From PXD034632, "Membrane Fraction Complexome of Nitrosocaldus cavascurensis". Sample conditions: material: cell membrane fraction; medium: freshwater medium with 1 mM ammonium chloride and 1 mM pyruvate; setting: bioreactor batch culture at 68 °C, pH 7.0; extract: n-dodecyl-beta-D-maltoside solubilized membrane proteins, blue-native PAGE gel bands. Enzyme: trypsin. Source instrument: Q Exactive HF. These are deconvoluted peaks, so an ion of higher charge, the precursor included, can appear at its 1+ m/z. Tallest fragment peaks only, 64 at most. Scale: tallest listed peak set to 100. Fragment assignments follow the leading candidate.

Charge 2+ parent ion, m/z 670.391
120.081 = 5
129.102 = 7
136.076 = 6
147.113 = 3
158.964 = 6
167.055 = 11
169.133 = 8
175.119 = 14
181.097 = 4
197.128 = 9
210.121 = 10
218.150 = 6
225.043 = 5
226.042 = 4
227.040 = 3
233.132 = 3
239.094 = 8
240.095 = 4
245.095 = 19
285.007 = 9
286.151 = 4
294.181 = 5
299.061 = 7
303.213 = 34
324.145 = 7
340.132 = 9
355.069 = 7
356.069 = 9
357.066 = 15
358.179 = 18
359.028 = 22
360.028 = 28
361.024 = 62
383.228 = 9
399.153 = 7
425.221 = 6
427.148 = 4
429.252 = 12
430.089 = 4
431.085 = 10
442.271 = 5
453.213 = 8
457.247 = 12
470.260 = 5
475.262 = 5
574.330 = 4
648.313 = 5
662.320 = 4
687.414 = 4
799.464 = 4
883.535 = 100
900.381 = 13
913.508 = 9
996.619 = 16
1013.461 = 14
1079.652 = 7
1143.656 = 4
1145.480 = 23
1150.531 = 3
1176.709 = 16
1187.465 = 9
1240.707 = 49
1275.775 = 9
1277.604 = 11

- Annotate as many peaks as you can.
  y1 +R 175.12, y2 +K 303.21, y4 +GD 475.26, y5 +V 574.33, y6 +L 687.41, y8 +PV 883.54, y8^2 442.27, y9 +L 996.62, y10 +M(ox) 1143.66, y11 +P 1240.71, b2 +VP 197.13, b4 +M(ox)L 457.25, y10-CH4SO 1079.65, y11-CH4SO 1176.71, a2 169.13, a4 429.25, internal PM(ox)L 358.18

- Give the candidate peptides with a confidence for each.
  {"VPM(ox)LPVLVGDKR": "very high"}

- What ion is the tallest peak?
  The ion observed at m/z 883.535 is y8. It represents the last 8 residues (PVLVGDKR), charge 1+.

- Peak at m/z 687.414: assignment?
  Identity of m/z 687.414: y6 - the last 6 residues (LVGDKR), charge 1+.

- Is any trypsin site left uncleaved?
  The count is 1, after K11.